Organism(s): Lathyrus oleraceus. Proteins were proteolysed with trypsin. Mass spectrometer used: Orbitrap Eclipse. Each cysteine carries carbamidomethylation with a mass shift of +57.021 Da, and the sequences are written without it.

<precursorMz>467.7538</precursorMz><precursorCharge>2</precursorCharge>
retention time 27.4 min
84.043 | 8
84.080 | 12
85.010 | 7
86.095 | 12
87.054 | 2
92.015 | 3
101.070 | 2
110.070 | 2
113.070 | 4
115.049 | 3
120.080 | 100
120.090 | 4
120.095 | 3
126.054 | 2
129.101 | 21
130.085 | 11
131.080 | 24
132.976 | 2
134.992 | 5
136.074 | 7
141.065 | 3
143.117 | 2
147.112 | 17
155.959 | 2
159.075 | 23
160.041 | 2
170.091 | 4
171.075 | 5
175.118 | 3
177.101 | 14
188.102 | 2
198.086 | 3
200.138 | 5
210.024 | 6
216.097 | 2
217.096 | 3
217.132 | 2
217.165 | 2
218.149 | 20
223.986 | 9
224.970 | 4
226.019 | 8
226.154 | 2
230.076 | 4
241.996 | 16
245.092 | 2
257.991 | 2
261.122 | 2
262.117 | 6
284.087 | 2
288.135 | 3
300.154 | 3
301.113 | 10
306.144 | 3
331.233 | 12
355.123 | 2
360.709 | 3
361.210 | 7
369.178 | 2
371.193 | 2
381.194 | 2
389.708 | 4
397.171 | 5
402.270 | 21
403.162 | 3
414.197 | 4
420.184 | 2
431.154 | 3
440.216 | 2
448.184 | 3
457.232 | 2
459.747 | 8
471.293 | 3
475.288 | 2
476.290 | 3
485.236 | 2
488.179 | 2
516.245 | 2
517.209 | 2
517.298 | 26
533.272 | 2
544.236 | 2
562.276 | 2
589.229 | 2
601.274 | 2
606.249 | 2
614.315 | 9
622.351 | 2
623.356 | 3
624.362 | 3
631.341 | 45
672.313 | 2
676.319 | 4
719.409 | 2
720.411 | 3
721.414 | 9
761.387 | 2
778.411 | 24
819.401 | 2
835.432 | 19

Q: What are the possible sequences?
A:
1. VGFVIDER (85%)

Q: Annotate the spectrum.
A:
ion	m/z
y1	175.118
y6	778.411
y6++	389.708
y7	835.432
b6	631.341
y5-NH3	614.315
y6-NH3	761.387
y6-NH3++	381.194
a2	129.101
internal VIDE	457.232
immonium E-H2O	84.043
immonium L/I	86.095
immonium F	120.080
Likely also present: TGFNDAIAK, charge 2, m/z 468.74; its peaks: y1 147.112, b2 159.075, y2 218.149, b3 306.144, y3 331.233, y4 402.270, b4 420.184, y5 517.298, b6 606.249